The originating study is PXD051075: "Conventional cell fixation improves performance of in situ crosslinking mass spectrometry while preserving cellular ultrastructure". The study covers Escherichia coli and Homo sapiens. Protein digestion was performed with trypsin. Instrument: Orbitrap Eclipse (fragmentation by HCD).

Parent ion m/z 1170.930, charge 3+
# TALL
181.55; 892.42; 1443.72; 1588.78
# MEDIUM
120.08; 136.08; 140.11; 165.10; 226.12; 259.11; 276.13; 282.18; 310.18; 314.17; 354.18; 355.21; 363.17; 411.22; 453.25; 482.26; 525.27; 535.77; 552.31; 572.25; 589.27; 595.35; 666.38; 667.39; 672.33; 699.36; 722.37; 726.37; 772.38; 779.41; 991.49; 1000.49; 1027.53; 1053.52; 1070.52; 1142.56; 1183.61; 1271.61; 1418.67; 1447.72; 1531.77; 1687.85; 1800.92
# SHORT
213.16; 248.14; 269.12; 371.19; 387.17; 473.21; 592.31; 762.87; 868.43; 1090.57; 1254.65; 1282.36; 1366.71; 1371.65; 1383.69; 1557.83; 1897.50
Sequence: QFQNAPK(+56.03)EALAQC(+57.02)VLAEIPQQVVGYFNTYK, probability 35%
Observed mass: 3509.768 Da
Identified fragments:
immonium F	120.08
immonium Y	136.08
int(VL)	213.16
int(PQ)	226.12
a2	248.14
b2-NH3	259.11
b2	276.13
int(PK(+56.03))	282.18
y2	310.18
int(K(+56.03)E)	314.17
int(PQQ)	354.18
int(FNT)	363.17
b3-NH3	387.17
y3	411.22
int(PQQV)	453.25
int(APK(+56.03)E)	482.26
y4	525.27
b9 2+	535.77
int(PQQVV)	552.31
b5-NH3	572.25
b5	589.27
b10 2+	592.31
int(PK(+56.03)EAL)	595.35
int(PK(+56.03)EALA)	666.38
y5	672.33
y12 2+	722.37
b13-H2O 2+	762.87
y7	892.42
y8	991.49
b9	1070.52
y9	1090.57
b10	1183.61
b11	1254.65
y12	1443.72